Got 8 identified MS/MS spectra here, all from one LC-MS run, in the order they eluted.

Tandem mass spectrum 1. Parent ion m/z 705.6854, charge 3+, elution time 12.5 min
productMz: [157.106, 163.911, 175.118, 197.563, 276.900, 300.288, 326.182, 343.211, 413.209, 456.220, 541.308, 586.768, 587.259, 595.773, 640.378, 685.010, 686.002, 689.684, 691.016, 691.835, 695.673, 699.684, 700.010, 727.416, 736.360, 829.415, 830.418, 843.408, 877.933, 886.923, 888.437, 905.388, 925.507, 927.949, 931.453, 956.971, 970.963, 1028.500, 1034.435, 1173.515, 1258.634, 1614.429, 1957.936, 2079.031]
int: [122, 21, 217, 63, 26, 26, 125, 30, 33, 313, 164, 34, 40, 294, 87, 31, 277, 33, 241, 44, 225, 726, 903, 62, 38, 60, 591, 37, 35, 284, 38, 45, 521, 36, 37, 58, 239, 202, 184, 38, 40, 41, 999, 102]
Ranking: {"RPSDTSSSSERPTSPLSPAR": "99%"}
Peak labels:
y1 175.118
y3-NH3 326.182
y3 343.211
y4-NH3 413.209
b4 456.220
y10(2+) 541.308
b11-H2O(2+) 586.768
b11-NH3(2+) 587.259
b11(2+) 595.773
y6 640.378
p-H2O(3+) 699.684
p-NH3(3+) 700.010
y7 727.416
y16(2+) 830.418
b16(2+) 843.408
b17(2+) 886.923
b9 905.388
y9 925.507
y18(2+) 931.453
b19(2+) 970.963
b10 1034.435
b11-NH3 1173.515

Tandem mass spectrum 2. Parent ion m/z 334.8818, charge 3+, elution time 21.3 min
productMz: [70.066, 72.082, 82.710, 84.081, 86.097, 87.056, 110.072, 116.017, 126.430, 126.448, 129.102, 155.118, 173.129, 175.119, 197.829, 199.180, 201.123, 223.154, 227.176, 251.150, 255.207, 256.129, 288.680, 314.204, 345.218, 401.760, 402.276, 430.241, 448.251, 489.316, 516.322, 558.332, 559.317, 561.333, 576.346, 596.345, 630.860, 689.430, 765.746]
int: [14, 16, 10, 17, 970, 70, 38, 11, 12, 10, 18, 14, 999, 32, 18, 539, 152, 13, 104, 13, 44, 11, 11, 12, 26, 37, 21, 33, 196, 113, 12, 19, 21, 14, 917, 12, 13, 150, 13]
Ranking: {"SLLISSVRK": "99%"}
Peak labels:
V immonium 72.082
K-NH3 immonium 84.081
L/I immonium 86.097
y1-H2O 129.102
a2 173.129
internal LL-CO 199.180
b2 201.123
internal LL 227.176
y5(2+) 288.680
b3 314.204
y6(2+) 345.218
y7(2+) 401.760
y3 402.276
internal SSVR 430.241
y4 489.316
y5-H2O 558.332
y5-NH3 559.317
y5 576.346
y6 689.430

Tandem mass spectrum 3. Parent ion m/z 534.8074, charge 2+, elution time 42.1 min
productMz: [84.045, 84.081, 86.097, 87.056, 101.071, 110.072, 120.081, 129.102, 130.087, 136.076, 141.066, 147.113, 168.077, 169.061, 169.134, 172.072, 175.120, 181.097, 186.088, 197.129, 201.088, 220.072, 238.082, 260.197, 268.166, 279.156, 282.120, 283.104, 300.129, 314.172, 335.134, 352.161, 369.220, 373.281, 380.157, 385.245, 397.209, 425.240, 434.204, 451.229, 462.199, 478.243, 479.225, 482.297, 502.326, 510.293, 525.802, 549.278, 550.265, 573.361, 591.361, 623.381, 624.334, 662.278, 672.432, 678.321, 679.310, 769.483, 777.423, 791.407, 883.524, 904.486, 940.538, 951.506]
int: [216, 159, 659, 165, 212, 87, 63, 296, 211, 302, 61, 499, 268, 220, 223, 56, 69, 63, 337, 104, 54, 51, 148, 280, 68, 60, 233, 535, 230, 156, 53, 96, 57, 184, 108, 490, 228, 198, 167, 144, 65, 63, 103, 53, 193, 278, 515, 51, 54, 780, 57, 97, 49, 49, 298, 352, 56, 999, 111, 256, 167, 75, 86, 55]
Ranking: {"QGNPVAEIIK": "99%"}
Peak labels:
E-H2O immonium 84.045
K-NH3 immonium 84.081
L/I immonium 86.097
N immonium 87.056
a1 101.071
y1-H2O 129.102
y1-NH3 130.087
y1 147.113
b2-H2O 168.077
b2-NH3 169.061
internal PV-CO 169.134
internal GN 172.072
b2 186.088
internal PV 197.129
internal AE 201.088
y2 260.197
internal PVA 268.166
b3-H2O 282.120
b3-NH3 283.104
b3 300.129
internal AEI 314.172
y3 373.281
b4-NH3 380.157
y7(2+) 385.245
internal PVAE 397.209
b5-H2O 478.243
b5-NH3 479.225
y4 502.326
internal PVAEI 510.293
p-H2O(2+) 525.802
b6-H2O 549.278
b6-NH3 550.265
y5 573.361
internal PVAEII 623.381
y6 672.432
b7-H2O 678.321
b7-NH3 679.310
y7 769.483
b8-H2O 791.407
y8 883.524
b9-H2O 904.486

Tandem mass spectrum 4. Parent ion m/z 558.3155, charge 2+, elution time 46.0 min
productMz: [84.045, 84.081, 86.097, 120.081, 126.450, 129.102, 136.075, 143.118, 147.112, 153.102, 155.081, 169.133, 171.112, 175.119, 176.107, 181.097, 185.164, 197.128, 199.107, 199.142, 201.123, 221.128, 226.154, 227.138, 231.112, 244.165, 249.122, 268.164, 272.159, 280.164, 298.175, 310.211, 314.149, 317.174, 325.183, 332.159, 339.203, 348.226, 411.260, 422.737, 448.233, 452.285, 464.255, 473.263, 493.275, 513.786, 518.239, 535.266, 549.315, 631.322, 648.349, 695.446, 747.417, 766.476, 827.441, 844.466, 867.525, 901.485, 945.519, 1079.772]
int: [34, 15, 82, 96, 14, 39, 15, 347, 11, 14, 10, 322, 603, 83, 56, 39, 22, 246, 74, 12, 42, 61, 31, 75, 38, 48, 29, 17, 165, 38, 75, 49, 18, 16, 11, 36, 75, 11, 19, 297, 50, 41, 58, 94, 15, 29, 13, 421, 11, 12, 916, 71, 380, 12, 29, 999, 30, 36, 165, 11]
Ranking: {"AVTPVLSC(+57.02)LR": "99%"}
Peak labels:
L/I immonium 86.097
a2 143.118
b2-H2O 153.102
internal PV-CO 169.133
b2 171.112
y1 175.119
internal TP-H2O 181.097
internal PV 197.128
internal TP 199.107
internal VT 201.123
a3 244.165
b3 272.159
internal VTP-H2O 280.164
internal VTP 298.175
internal PVL 310.211
internal TPVL 411.260
y7(2+) 422.737
y3 448.233
y8-H2O(2+) 464.255
y8(2+) 473.263
y9-H2O(2+) 513.786
y4-NH3 518.239
y4 535.266
p-H2O(2+) 549.315
y5-NH3 631.322
y5 648.349
y6 747.417
y7-NH3 827.441
y7 844.466
y8 945.519

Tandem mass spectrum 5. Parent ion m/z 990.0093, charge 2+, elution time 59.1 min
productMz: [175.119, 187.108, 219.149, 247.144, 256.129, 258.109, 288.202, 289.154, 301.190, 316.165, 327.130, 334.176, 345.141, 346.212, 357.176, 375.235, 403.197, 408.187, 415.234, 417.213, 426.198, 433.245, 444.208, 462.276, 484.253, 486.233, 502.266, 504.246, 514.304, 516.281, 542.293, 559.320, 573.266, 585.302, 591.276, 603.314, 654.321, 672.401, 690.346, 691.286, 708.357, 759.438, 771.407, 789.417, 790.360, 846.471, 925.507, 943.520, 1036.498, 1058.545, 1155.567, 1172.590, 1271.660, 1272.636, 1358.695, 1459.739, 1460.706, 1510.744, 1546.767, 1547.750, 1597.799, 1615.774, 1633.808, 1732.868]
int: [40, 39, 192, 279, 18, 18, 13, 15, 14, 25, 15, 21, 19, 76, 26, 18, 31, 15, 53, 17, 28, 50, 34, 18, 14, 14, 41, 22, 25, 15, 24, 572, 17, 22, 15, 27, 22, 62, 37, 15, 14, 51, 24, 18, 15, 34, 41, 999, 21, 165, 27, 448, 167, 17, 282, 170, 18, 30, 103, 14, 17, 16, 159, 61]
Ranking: {"FVVSSTSVNDPSSLPSSLR": "99%"}
Peak labels:
y1 175.119
internal VS 187.108
a2 219.149
b2 247.144
y2 288.202
internal NDP 327.130
b3 346.212
y3 375.235
b4-H2O 415.234
internal VNDP 426.198
b4 433.245
b5-H2O 502.266
y5-NH3 542.293
y5 559.320
b6-H2O 603.314
y6 672.401
b7-H2O 690.346
b7 708.357
y7 759.438
b8-H2O 789.417
y8 846.471
y9-H2O 925.507
y9 943.520
b10 1036.498
y10 1058.545
y11-NH3 1155.567
y11 1172.590
y12 1271.660
y13 1358.695
y14 1459.739
y15 1546.767
y16-H2O 1615.774
y16 1633.808
y17 1732.868

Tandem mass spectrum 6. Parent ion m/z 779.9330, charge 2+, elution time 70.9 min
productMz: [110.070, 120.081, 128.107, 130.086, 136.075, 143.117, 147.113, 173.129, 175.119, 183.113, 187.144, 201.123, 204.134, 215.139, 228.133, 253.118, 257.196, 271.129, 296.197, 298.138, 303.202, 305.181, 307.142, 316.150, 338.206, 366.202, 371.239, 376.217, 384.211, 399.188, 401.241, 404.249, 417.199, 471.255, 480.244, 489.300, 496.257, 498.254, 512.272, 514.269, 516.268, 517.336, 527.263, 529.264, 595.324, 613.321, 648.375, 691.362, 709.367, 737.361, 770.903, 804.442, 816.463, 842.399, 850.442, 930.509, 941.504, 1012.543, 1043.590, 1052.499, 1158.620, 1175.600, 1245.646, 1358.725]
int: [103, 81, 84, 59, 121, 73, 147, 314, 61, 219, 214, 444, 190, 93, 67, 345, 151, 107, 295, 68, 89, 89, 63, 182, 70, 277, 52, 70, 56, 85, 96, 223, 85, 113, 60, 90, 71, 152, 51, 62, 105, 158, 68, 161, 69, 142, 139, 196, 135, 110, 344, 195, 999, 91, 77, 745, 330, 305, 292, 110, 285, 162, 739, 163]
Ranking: {"VTISDINPAMLTVGK": "99%"}
Peak labels:
y1-NH3 130.086
y1 147.113
a2 173.129
b2-H2O 183.113
internal TI-CO 187.144
b2 201.123
y2 204.134
internal TI 215.139
internal IN 228.133
b3-H2O 296.197
internal ISD-H2O 298.138
y3 303.202
internal ISD 316.150
b4 401.241
y4 404.249
internal TISD 417.199
b5-H2O 498.254
internal PAMLT 514.269
b5 516.268
y5 517.336
y6 648.375
y8 816.463
y9 930.509
y10 1043.590
y11 1158.620
y12 1245.646
y13 1358.725

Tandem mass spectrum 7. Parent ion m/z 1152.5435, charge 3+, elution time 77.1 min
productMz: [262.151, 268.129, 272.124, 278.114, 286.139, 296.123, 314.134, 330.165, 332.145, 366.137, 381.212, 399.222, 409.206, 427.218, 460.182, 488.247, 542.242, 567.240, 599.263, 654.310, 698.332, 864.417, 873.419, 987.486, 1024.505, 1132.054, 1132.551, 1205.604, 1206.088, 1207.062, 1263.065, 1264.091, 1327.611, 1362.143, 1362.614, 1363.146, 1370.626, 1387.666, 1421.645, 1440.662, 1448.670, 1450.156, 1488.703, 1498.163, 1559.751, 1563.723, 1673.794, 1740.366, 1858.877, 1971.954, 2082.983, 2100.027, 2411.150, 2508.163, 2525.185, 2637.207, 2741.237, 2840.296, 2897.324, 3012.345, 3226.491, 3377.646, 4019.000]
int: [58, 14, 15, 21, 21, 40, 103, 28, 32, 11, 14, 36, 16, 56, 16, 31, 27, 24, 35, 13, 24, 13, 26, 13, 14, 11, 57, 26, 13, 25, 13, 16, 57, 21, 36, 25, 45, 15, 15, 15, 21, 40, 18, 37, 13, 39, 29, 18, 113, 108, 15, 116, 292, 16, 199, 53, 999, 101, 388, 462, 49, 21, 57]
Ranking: {"ETTIDGVSQDFYQLNANATGFYRVNYPESR": "99%"}
Peak labels:
y2 262.151
internal DGV 272.124
internal IDG 286.139
b3-H2O 314.134
internal TID 330.165
b3 332.145
b4-H2O 427.218
y4 488.247
b5-H2O 542.242
b6-H2O 599.263
b7-H2O 698.332
y7 864.417
y19(2+) 1132.054
y20(2+) 1205.604
y23-NH3(2+) 1362.143
y23(2+) 1370.626
y11 1387.666
y25(2+) 1448.670
y12 1488.703
y13 1559.751
y14 1673.794
y16 1858.877
y17 1971.954
y18-NH3 2082.983
y18 2100.027
y21-NH3 2508.163
y21 2525.185

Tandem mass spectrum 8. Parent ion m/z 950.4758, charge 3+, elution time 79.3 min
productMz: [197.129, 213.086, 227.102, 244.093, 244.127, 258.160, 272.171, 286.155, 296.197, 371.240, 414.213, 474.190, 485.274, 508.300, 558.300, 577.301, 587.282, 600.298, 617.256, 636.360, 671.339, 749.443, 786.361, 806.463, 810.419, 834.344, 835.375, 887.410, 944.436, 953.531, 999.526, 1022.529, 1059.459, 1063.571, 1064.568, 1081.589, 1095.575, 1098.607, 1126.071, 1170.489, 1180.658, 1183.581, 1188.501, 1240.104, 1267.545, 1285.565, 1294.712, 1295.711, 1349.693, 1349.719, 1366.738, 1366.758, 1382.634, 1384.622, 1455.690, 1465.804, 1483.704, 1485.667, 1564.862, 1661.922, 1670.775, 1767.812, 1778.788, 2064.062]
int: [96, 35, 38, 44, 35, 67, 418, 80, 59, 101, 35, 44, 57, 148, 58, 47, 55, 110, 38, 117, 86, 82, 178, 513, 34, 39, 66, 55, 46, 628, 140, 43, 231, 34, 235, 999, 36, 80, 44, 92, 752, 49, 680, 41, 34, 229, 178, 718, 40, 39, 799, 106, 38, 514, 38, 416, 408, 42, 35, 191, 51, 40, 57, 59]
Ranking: {"KDQLDADTGDEPVVWVQFGLQHVPR": "99%"}
Peak labels:
internal PV 197.129
b2-NH3 227.102
internal DQ 244.093
b2 244.127
internal VW-CO 258.160
y2 272.171
internal VW 286.155
internal PVV 296.197
y3 371.240
internal WVQ 414.213
b4 485.274
y4 508.300
b5 600.298
y5 636.360
b6 671.339
y6 749.443
b7 786.361
y7 806.463
b8 887.410
b9 944.436
y8 953.531
b10 1059.459
y9-NH3 1064.568
y9 1081.589
b11-H2O 1170.489
y10 1180.658
b11 1188.501
b22(2+) 1240.104
b12-H2O 1267.545
b12 1285.565
y11-NH3 1349.719
y11 1366.738
b13 1384.622
a14 1455.690
y12 1465.804
b14 1483.704
y13 1564.862
y14 1661.922
y18 2064.062

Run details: The origin of the sample is Sordaria macrospora. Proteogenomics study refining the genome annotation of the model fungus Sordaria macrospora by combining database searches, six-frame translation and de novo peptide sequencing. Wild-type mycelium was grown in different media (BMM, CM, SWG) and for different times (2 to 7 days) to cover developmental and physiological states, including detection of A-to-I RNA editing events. Protease: trypsin.